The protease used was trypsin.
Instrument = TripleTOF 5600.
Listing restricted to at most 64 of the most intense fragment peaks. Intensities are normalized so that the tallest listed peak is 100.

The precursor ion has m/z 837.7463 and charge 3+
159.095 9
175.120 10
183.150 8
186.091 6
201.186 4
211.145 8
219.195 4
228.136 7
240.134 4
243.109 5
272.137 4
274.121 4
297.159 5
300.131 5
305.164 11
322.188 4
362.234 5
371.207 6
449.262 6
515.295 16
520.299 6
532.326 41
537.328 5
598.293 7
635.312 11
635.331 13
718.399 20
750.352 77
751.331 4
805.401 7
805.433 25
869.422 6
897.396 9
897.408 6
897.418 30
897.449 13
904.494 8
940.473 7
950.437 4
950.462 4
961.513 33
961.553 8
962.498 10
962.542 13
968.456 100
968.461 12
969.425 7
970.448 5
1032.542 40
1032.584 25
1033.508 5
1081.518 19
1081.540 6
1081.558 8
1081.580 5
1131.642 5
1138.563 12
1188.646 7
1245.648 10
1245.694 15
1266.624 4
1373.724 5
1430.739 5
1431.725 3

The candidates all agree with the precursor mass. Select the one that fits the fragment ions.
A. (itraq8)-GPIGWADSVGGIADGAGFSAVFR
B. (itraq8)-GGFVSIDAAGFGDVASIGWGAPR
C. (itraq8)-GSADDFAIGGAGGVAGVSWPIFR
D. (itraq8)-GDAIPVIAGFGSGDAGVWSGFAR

C, i.e. (itraq8)-GSADDFAIGGAGGVAGVSWPIFR. Matched b and y ions by option: 3 for A, 2 for B, 23 for C and 3 for D.

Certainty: confident
Identified fragments: 159.095 is immonium W, 175.120 is y1, 183.150 is internal PI-CO, 211.145 is internal PI, 243.109 is internal GGAG, 305.164 is y2-NH3, 322.188 is y2, 362.234 is b1, 449.262 is b2, 515.295 is y4-NH3, 520.299 is b3, 532.326 is y4, 635.331 is b4, 718.399 is y5, 750.352 is b5, 805.433 is y6, 869.422 is a6, 897.418 is b6, 904.494 is y7, 950.462 is b7-H2O, 961.513 is y8, 968.461 is b7, 1032.542 is y9, 1081.540 is b8, 1131.642 is y10, 1138.563 is b9, 1188.646 is y11, 1245.694 is y12, 1266.624 is b11, 1373.724 is y14, 1430.739 is y15